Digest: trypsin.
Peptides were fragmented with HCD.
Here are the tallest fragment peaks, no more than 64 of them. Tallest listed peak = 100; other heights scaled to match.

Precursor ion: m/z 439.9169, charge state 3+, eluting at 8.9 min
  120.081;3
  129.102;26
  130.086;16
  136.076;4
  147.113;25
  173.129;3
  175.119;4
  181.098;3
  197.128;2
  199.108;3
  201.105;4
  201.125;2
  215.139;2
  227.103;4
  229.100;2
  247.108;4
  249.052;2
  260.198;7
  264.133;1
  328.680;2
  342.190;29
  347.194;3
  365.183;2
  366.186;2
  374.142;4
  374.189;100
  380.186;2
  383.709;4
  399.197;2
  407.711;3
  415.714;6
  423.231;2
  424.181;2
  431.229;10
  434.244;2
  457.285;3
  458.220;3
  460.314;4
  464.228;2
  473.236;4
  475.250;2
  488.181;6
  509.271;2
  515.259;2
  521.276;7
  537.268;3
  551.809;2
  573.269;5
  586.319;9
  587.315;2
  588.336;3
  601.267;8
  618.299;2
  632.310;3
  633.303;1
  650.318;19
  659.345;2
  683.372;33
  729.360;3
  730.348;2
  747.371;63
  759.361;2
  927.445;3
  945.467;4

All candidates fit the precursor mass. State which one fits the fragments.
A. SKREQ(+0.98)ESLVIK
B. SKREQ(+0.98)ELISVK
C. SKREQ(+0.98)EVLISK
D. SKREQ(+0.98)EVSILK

Answer: D (SKREQ(+0.98)EVSILK).

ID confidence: very likely, 95%
Ion assignments:
129.10	y1-H2O+
130.09	y1-NH3+
147.11	y1+
199.11	b2-NH3+
260.20	y2+
380.19	b6++
434.24	p-NH3+++
460.31	y4+
464.23	b8-H2O++
473.24	b8++
551.81	y9++
586.32	b10++
759.36	b6+
927.45	b8-H2O+
945.47	b8+